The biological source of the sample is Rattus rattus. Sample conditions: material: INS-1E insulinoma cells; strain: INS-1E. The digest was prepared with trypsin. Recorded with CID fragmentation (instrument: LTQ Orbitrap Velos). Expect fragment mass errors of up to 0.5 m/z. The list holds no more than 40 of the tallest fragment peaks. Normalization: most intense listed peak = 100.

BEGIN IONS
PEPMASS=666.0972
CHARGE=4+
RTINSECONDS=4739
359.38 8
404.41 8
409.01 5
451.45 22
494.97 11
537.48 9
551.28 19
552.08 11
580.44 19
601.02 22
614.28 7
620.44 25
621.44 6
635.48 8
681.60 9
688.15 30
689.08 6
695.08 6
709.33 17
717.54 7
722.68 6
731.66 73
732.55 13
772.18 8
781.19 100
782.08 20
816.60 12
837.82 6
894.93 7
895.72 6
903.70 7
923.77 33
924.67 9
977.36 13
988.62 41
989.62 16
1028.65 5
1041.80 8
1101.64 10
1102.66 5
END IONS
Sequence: [iTRAQ8plex]-VTDPVGDIVSFM[Oxidation]HSFEEK[iTRAQ8plex] [confident]
Calculated monoisotopic mass: 2660.3617 Da
Precursor mass error: -0.8 ppm
Explained intensity: 78%
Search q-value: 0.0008
Order taken from the database: T2-D3, G6-D7, F11-S14
Annotated peaks:
- b4^2, 359.38
- b1, 404.41
- y1, 451.45
- b7^2, 494.97
- y2, 580.44
- b9^2, 601.02
- b3, 620.44
- b3 13C, 621.44
- b10-18^2, 635.48
- y15^3, 681.60
- y8^2, 688.15
- b4, 717.54
- y9^2, 731.66
- y10-18^2, 772.18
- y10^2, 781.19
- b5, 816.60
- y11^2, 837.82
- b14^2, 903.70
- y13^2, 923.77
- b15^2, 977.36
- b7, 988.62
- b7 13C, 989.62
- b16^2, 1041.80
- b8, 1101.64
- b8 13C, 1102.66